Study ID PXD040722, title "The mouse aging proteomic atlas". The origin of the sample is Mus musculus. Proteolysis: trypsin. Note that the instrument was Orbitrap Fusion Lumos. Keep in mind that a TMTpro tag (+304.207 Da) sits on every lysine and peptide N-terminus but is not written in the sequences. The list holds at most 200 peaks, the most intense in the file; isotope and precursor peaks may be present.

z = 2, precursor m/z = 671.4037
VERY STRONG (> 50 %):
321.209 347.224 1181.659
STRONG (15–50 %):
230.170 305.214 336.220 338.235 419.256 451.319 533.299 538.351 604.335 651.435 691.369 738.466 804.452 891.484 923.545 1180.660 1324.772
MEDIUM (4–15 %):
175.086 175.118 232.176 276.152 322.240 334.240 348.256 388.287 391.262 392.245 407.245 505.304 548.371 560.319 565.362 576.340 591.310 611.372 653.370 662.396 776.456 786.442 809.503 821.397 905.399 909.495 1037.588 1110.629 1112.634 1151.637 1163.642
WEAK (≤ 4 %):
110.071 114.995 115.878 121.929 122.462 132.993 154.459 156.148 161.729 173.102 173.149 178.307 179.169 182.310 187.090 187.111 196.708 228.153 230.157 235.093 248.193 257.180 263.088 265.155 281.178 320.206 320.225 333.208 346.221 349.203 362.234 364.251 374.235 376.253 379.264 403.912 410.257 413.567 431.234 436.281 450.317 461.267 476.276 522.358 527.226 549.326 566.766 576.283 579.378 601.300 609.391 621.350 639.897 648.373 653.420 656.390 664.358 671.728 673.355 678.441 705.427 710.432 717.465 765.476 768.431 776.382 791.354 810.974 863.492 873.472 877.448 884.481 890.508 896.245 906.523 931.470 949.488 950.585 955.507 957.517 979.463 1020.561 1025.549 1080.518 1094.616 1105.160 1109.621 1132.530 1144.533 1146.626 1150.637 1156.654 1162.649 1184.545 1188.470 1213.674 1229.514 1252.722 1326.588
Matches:
#1 NNASLSK 0.99
PTMs: only the fixed ones; Calculated mass: 1340.7909 Da; Precursor mass error: +1.4 ppm; Cleavages seen: 6 of 6; Protein match: GRB10-interacting GYF protein 2 (Gigyf2, Q6Y7W8); Taxon: Mus musculus
Peak identities:
tag ion: 305.214
y1: 451.319
y2: 538.351
b4: 691.369
y4: 738.466
b3: 604.335
b1: 419.256
b5: 804.452
b6: 891.484
b2: 533.299
y3: 651.435
y6: 923.545
y5: 809.503
a3: 576.340
b5-H2O: 786.442
a5: 776.456
precursor-H2O++: 662.396
a2: 505.304
a1: 391.262
b6-H2O: 873.472
y6-NH3: 906.523
a6: 863.492
b4-H2O: 673.355